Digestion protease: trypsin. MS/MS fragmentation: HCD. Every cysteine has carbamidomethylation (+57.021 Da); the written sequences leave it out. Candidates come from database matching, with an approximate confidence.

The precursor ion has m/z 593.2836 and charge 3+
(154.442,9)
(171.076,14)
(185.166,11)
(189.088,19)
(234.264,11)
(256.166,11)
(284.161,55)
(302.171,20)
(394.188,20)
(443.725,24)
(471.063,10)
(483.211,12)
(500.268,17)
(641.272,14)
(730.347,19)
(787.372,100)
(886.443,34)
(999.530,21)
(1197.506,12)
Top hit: CQGAAVVTVQFEGM[Oxidation]HK (0.40)
Precursor neutral mass: 1776.829 Da
Identified fragments:
* 787.372 = b8
* 886.443 = b9